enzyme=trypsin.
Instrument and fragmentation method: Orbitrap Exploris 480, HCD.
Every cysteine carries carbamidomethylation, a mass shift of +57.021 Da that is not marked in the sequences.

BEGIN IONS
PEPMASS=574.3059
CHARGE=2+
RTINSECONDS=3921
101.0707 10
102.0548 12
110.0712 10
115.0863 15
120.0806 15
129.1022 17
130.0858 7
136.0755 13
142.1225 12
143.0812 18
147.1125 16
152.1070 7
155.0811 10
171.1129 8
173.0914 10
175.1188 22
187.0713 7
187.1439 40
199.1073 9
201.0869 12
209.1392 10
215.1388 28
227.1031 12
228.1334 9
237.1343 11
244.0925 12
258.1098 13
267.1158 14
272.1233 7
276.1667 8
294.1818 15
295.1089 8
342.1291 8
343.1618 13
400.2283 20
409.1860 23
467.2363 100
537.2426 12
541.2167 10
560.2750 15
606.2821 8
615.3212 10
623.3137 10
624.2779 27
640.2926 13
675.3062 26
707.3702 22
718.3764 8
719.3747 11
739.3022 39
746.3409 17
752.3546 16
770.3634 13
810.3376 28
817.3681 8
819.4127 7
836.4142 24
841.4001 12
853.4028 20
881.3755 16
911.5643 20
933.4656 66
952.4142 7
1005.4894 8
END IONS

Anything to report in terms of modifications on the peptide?
No.

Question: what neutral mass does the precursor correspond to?
A neutral mass of 1146.597 Da follows from (m/z − 1.00728) × 2.

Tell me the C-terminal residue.
Lysine [K].

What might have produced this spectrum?
LTPEDQAVFK
Confidence: 99%

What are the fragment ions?
immonium Q (101.0707); immonium E (102.0548); immonium F (120.0806); y1-H2O (129.1022); y1-NH3 (130.0858); y1 (147.1125); a2 (187.1439); b2 (215.1388); y2 (294.1818); int PED (342.1291); y8 2+ (467.2363); int PEDQAV (640.2926); y6 (707.3702); y7 (836.4142); y8 (933.4656)
Likely co-fragmented peptide: GGINEVAEAAADSQSM[Oxidation]R, charge 3, m/z 574.60; its peaks: y1 (175.1188); b3 (228.1334); y3 (409.1860); y4 (537.2426); y5 (624.2779); y6 (739.3022); b8 (770.3634); y7 (810.3376); b9 (841.4001); y8 (881.3755); y9 (952.4142)